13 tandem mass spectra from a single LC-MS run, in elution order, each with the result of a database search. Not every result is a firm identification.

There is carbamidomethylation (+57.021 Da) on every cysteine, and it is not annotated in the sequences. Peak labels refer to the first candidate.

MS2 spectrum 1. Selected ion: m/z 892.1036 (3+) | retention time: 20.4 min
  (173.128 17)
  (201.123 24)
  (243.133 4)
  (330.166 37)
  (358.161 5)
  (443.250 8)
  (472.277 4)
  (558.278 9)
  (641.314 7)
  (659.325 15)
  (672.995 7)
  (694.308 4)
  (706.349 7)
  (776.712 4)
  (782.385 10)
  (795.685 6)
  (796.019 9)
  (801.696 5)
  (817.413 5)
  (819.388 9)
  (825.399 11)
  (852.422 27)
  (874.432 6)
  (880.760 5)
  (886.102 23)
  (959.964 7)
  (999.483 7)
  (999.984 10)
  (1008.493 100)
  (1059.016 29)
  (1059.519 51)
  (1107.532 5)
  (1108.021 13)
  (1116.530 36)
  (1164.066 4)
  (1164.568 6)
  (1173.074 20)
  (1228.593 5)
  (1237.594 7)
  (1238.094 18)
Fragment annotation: 472.277 -> y4, 852.422 -> y15++, 959.964 -> y17++ +SQ, 1008.493 -> y18++ +P, 1059.016 -> y19++ +T, 1116.530 -> y20++ +D, 1173.074 -> y21++ +L, 782.385 -> y21+++, 1237.594 -> y22++ +E, 201.123 -> b2 +SL, 330.166 -> b3 +E, 443.250 -> b4 +L, 558.278 -> b5 +D, 659.325 -> b6 +T, 999.483 -> y18-H2O++, 999.984 -> y18-NH3++, 1107.532 -> y20-H2O++, 1108.021 -> y20-NH3++, 1164.066 -> y21-H2O++, 1164.568 -> y21-NH3++, 1228.593 -> y22-H2O++, 641.314 -> b6-H2O, 825.399 -> b8-H2O, 173.128 -> a2, 886.102 -> precursor-H2O+++, 243.133 -> internal LE, 358.161 -> internal ELD, 1059.519 -> y19++ isotope, 1238.094 -> y22++ isotope
Best hit: SLELDTPSQPVNNHHAHSHTPVEK
Assignment confidence: fairly confident

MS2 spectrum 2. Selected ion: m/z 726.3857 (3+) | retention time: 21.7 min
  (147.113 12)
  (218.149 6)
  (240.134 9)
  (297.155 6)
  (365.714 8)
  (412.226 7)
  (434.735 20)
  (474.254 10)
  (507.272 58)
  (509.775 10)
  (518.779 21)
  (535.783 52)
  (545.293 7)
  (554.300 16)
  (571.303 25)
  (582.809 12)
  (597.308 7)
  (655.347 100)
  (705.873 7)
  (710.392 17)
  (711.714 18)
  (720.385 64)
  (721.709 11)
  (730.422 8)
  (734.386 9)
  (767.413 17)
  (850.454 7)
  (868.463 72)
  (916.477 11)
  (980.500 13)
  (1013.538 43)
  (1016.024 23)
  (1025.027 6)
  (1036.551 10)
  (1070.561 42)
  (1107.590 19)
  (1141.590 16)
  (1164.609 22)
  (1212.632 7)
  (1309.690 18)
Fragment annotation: 147.113 -> y1 +K, 218.149 -> y2 +A, 730.422 -> y7, 365.714 -> y7++, 916.477 -> y9 +GE, 1013.538 -> y10 +P, 507.272 -> y10++, 1070.561 -> y11 +G, 535.783 -> y11++, 1141.590 -> y12 +A, 571.303 -> y12++, 1212.632 -> y13 +A, 1309.690 -> y14 +P, 655.347 -> y14++, 705.873 -> y15++ +T, 734.386 -> y16++ +G, 597.308 -> b7, 710.392 -> b8 +I, 767.413 -> b9 +G, 868.463 -> b10 +T, 434.735 -> b10++, 1036.551 -> b12 +PA, 518.779 -> b12++, 1107.590 -> b13 +A, 554.300 -> b13++, 1164.609 -> b14 +G, 582.809 -> b14++, 980.500 -> b22++, 1016.024 -> b23++ +A, 850.454 -> b10-H2O, 474.254 -> b11-H2O++, 509.775 -> b12-H2O++, 545.293 -> b13-H2O++, 720.385 -> precursor-H2O+++, 240.134 -> internal PAA, 297.155 -> internal PAAG
Best hit: RGPGATGIGTPAAGPGEERVGAAK
Assignment confidence: confident

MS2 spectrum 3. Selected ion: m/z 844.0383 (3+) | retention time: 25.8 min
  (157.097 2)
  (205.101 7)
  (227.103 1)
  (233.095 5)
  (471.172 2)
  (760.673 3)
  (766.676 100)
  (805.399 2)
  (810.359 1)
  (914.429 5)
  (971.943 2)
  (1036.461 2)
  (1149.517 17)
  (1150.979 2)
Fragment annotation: 914.429 -> y18++, 971.943 -> y19++ +D, 1036.461 -> y20++ +E, 1149.517 -> y22++ +PE, 766.676 -> y22+++, 810.359 -> y23+++ +M, 233.095 -> b2 +TM, 205.101 -> a2, 471.172 -> internal PEED
Best hit: TMPEEDPATLDDHSGTTATPSNSR
Assignment confidence: tentative

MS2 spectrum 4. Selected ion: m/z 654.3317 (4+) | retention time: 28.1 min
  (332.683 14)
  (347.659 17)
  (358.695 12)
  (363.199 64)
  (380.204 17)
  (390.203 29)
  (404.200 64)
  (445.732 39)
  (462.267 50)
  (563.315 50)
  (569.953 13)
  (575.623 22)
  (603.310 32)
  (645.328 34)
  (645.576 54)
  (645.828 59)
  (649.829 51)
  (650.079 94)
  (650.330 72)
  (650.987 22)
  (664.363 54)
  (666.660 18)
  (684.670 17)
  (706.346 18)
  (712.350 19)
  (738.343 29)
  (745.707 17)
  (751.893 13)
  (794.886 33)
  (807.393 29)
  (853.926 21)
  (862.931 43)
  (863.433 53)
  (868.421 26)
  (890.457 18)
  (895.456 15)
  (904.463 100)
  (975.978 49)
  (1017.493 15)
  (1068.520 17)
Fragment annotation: 363.199 -> y3 +TSR, 462.267 -> y4 +V, 563.315 -> y5 +T, 664.363 -> y6 +T, 332.683 -> y6++, 890.457 -> y8 +PE, 445.732 -> y8++, 603.310 -> y17+++, 745.707 -> y21+++, 380.204 -> b3 +KNH, 347.659 -> b6++ +PGC, 807.393 -> b7 +I, 404.200 -> b7++, 862.931 -> b16++, 575.623 -> b16+++, 975.978 -> b18++ +PE, 650.987 -> b18+++, 684.670 -> b19+++ +T, 895.456 -> y17-H2O++, 853.926 -> b16-H2O++, 1017.493 -> b19-H2O++, 1068.520 -> b20-NH3++, 649.829 -> precursor-H2O++++, 650.079 -> precursor-NH3++++, 650.330 -> precursor-NH3++++ isotope, 863.433 -> b16++ isotope
Best hit: KNHPGCIPLEGPHSISPETTVTSR
Assignment confidence: fairly confident

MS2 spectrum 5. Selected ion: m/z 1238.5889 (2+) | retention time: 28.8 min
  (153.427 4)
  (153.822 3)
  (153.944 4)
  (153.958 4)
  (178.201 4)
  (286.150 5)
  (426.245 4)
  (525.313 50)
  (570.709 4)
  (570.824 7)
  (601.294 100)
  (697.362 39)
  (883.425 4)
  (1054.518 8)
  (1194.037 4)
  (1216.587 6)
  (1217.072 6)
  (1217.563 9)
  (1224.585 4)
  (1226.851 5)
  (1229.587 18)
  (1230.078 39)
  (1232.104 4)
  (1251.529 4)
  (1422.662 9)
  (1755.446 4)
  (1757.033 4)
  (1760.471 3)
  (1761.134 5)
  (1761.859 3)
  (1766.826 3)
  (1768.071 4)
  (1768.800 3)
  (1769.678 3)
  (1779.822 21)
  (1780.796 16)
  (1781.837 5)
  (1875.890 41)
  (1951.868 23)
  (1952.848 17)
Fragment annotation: 426.245 -> y4, 525.313 -> y5 +V, 697.362 -> y7 +GD, 883.425 -> y9 +AD, 1422.662 -> y15, 1875.890 -> y19, 286.150 -> b2 +RE, 601.294 -> b5 +SLD, 1054.518 -> b9, 1779.822 -> b17, 1951.868 -> b19 +GD, 1229.587 -> precursor-H2O++, 1230.078 -> precursor-NH3++
Best hit: RESLDPVQEPGGQAEADGDVPGPR
Assignment confidence: fairly confident

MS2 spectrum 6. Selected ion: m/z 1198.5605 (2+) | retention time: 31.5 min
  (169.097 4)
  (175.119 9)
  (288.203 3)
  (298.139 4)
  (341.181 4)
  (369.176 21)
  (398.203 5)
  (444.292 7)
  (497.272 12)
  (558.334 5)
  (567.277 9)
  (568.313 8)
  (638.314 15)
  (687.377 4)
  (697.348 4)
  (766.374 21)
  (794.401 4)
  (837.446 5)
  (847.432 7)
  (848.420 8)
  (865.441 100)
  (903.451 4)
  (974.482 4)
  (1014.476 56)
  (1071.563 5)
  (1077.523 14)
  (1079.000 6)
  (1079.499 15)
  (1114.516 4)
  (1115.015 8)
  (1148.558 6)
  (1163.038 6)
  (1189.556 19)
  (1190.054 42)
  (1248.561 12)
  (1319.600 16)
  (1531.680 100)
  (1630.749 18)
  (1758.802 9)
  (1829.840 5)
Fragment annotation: 175.119 -> y1 +R, 288.203 -> y2 +L, 444.292 -> y4 +GV, 558.334 -> y5 +N, 687.377 -> y6 +E, 903.451 -> y8 +SE, 974.482 -> y9 +A, 1248.561 -> y12 +GGC, 1319.600 -> y13 +A, 1531.680 -> y15 +PD, 1630.749 -> y16 +V, 1758.802 -> y17 +Q, 1829.840 -> y18 +A, 1014.476 -> y20++ +PT, 1079.000 -> y21++ +E, 1114.516 -> y22++ +A, 1163.038 -> y23++ +P, 169.097 -> b2 +AP, 369.176 -> b4 +AE, 567.277 -> b6 +PT, 638.314 -> b7 +A, 766.374 -> b8 +Q, 865.441 -> b9 +V, 1077.523 -> b11 +PD, 1148.558 -> b12 +A, 847.432 -> b9-H2O, 848.420 -> b9-NH3, 341.181 -> a4, 837.446 -> a9, 1189.556 -> precursor-H2O++, 1190.054 -> precursor-NH3++, 298.139 -> internal PAE, 398.203 -> internal PTAQ, 497.272 -> internal PTAQV, 1079.499 -> y21++ isotope, 1115.015 -> y22++ isotope
Best hit: APAEPTAQVPDAGGCASEENGVLR
Assignment confidence: confident

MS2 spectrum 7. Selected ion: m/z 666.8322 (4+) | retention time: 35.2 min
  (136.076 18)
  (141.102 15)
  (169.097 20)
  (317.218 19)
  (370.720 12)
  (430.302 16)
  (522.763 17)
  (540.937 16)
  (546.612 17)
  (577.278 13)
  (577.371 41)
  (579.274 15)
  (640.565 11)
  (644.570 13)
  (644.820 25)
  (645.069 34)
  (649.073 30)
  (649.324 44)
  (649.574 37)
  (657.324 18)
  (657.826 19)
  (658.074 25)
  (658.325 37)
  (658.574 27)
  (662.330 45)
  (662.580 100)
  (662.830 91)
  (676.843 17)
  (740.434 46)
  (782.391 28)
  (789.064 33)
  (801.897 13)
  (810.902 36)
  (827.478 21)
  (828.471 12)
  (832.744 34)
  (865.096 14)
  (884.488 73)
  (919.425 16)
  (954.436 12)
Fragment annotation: 317.218 -> y3 +GLK, 430.302 -> y4 +L, 577.371 -> y5 +F, 740.434 -> y6 +Y, 370.720 -> y6++, 884.488 -> y8 +GS, 522.763 -> y9++ +C, 789.064 -> y21+++, 832.744 -> y22+++ +M, 865.096 -> y23+++ +P, 649.073 -> y23++++, 169.097 -> b2 +AP, 676.843 -> b12++, 782.391 -> b14++ +PN, 810.902 -> b15++ +G, 540.937 -> b15+++, 919.425 -> b17++ +CG, 801.897 -> b15-H2O++, 954.436 -> b18-NH3++, 141.102 -> a2, 662.330 -> precursor-H2O++++, 662.580 -> precursor-NH3++++, 136.076 -> imm Y, 649.324 -> y23++++ isotope, 649.574 -> y23++++ 2nd isotope, 662.830 -> precursor-NH3++++ isotope
Best hit: APMPRPGYKPQEPNGCGSYFLGLK
Assignment confidence: confident

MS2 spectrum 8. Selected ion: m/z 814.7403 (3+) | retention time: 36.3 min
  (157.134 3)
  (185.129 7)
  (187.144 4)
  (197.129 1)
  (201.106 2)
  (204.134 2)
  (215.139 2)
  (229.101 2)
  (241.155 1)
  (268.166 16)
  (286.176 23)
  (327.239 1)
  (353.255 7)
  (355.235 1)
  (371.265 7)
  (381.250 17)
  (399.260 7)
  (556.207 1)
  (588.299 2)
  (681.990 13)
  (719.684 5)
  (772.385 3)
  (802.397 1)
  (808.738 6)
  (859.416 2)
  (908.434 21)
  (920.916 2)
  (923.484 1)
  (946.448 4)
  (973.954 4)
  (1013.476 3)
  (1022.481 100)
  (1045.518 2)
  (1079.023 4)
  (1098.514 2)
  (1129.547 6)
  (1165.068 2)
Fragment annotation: 204.134 -> y2 +GK, 588.299 -> y6, 772.385 -> y8 +PS, 859.416 -> y9 +S, 946.448 -> y10 +S, 1045.518 -> y11 +V, 802.397 -> y16++, 908.434 -> y18++ +PD, 973.954 -> y19++ +M, 1022.481 -> y20++ +P, 1079.023 -> y21++ +L, 719.684 -> y21+++, 1129.547 -> y22++ +T, 1165.068 -> y23++ +A, 185.129 -> b2 +LA, 286.176 -> b3 +T, 399.260 -> b4 +L, 1013.476 -> y20-H2O++, 268.166 -> b3-H2O, 381.250 -> b4-H2O, 157.134 -> a2, 371.265 -> a4, 808.738 -> precursor-H2O+++, 187.144 -> internal TL-CO, 197.129 -> internal TL-H2O, 201.106 -> internal PM-CO, 215.139 -> internal TL, 229.101 -> internal PM, 556.207 -> internal PMPDD
Best hit: LATLPMPDDSVEKVSSPSPATDGK
Assignment confidence: confident

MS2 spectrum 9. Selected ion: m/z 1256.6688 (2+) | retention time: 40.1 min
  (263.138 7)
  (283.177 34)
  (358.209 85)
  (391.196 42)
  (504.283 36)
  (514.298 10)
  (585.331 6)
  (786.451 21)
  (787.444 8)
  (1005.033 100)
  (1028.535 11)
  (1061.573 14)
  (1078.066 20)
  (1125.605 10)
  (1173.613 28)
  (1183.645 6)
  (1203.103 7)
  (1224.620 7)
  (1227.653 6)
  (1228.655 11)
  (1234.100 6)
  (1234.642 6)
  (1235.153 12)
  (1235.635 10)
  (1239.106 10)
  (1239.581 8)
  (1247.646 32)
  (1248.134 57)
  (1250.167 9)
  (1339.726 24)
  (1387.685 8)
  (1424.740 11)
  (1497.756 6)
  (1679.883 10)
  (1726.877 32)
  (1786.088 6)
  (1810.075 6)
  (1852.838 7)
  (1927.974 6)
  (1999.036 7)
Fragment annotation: 358.209 -> y3 +PNK, 514.298 -> y5 +GV, 585.331 -> y6 +A, 1173.613 -> y12, 1726.877 -> y17, 1005.033 -> y20++ +PGK, 1061.573 -> y21++ +I, 1125.605 -> y22++ +Q, 263.138 -> b2 +VY, 391.196 -> b3 +Q, 504.283 -> b4 +I, 786.451 -> b7 +PGK, 1339.726 -> b12, 1999.036 -> b19, 1028.535 -> b20++ +G, 1078.066 -> b21++ +V, 283.177 -> internal PGK
Best hit: VYQIPGKPEIVDSASELTAGVPNK
Assignment confidence: fairly confident

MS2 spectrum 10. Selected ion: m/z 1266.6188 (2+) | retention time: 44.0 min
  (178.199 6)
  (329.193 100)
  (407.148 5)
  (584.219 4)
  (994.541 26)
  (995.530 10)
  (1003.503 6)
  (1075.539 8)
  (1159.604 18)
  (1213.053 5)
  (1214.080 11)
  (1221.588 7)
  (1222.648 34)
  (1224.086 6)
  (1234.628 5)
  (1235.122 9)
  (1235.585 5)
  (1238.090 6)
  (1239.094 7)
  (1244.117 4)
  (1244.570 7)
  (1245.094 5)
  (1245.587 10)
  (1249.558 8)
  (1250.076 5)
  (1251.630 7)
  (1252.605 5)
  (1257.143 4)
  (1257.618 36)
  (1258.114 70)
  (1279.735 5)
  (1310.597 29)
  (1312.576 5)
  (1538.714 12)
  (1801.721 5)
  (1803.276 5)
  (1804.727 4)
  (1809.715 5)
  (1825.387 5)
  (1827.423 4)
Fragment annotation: 329.193 -> y3 +GPR, 1003.503 -> y10, 1310.597 -> y12 +FC, 1538.714 -> y14 +ID, 994.541 -> b10, 1222.648 -> b12 +ID, 1257.618 -> precursor-H2O++, 1258.114 -> precursor-NH3++
Best hit: SRPALSPLGDIDFCPPNPGPDGPR
Assignment confidence: tentative

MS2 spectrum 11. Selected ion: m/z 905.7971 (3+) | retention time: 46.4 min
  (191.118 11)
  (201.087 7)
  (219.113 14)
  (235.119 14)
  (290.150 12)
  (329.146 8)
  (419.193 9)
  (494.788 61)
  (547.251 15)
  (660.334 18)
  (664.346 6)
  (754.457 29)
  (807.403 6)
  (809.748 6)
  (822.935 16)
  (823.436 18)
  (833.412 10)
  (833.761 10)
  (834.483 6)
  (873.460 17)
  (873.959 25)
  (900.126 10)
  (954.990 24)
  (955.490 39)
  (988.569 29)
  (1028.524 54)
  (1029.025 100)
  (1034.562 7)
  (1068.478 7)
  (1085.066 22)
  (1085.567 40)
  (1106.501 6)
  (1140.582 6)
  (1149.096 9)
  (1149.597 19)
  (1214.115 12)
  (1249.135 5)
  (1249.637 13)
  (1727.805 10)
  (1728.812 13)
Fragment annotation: 754.457 -> y7, 988.569 -> y9 +PH, 494.788 -> y9++, 664.346 -> y12++ +HSD, 822.935 -> y15++ +GFI, 873.460 -> y16++ +T, 954.990 -> y17++ +Y, 1028.524 -> y18++ +F, 1085.066 -> y19++ +I, 1149.096 -> y20++ +Q, 1249.135 -> y22++ +AE, 219.113 -> b2 +AF, 290.150 -> b3 +A, 419.193 -> b4 +E, 547.251 -> b5 +Q, 660.334 -> b6 +I, 807.403 -> b7 +F, 1727.805 -> b15, 1140.582 -> y20-NH3++, 191.118 -> a2, 900.126 -> precursor-NH3+++, 201.087 -> internal AE, 235.119 -> internal PH, 329.146 -> internal AEQ, 823.436 -> y15++ isotope, 873.959 -> y16++ isotope, 955.490 -> y17++ isotope, 1029.025 -> y18++ isotope, 1085.567 -> y19++ isotope, 1149.597 -> y20++ isotope, 1249.637 -> y22++ isotope, 1728.812 -> b15 isotope
Best hit: AFAEQIFYTGFIHSDPHPGNVLVR
Assignment confidence: fairly confident

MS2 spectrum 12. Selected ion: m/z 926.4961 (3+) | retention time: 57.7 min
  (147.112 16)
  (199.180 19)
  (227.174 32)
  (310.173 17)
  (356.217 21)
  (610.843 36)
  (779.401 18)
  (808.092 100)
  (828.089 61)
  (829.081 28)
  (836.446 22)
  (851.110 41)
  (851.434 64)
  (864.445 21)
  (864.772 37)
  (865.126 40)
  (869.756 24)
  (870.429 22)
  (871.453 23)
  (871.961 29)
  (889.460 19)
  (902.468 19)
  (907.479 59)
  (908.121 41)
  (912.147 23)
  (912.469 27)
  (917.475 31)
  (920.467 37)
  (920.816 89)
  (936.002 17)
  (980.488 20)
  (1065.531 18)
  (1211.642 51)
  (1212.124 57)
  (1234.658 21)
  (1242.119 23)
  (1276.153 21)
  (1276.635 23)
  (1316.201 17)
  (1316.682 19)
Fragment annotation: 147.112 -> y1 +K, 310.173 -> y2 +Y, 610.843 -> y11++, 1211.642 -> y21++, 808.092 -> y21+++, 1276.153 -> y22++ +E, 851.110 -> y22+++, 227.174 -> b2 +LL, 356.217 -> b3 +E, 779.401 -> b13++, 871.453 -> b15++ +LA, 1234.658 -> b22++, 1316.201 -> b23++ +Y, 864.445 -> b8-NH3, 199.180 -> a2, 920.816 -> precursor-NH3+++, 871.961 -> b15++ isotope
Best hit: LLEPVSNQRELYDLAKDAVEALYK
Assignment confidence: fairly confident

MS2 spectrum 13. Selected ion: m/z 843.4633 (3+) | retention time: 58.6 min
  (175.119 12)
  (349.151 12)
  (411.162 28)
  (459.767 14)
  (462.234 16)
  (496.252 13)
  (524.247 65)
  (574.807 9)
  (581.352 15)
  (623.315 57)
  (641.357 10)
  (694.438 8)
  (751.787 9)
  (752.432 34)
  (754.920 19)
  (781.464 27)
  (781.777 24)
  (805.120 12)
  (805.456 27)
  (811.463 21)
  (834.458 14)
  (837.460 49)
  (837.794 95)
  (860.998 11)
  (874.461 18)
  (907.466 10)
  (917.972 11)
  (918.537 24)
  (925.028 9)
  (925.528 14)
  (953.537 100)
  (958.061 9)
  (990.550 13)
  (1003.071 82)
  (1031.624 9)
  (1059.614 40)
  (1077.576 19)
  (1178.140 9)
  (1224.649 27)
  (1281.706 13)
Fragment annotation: 175.119 -> y1 +R, 581.352 -> y5, 694.438 -> y6 +L, 781.464 -> y7 +S, 459.767 -> y8++ +H, 1281.706 -> y11 +SYL, 641.357 -> y11++, 754.920 -> y14++ +GAV, 811.463 -> y15++ +L, 860.998 -> y16++ +V, 925.028 -> y17++ +Q, 953.537 -> y18++ +G, 1003.071 -> y19++ +V, 1059.614 -> y20++ +L, 752.432 -> y21+++ +H, 805.120 -> y23+++ +AS, 411.162 -> b4, 524.247 -> b5 +L, 623.315 -> b6 +V, 907.466 -> b9 +GQV, 1077.576 -> b11 +LG, 574.807 -> b12++ +A, 874.461 -> b17++, 917.972 -> b18++ +S, 496.252 -> a5, 837.460 -> precursor-H2O+++, 837.794 -> precursor-NH3+++, 805.456 -> y23+++ isotope, 925.528 -> y17++ isotope
Best hit: DASHLVGQVLGAVSYLHSLGIVHR
Assignment confidence: confident

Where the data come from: Sample conditions: run type: standard. Ion dissociation was performed by HCD. These are synthetic peptides, not a digest.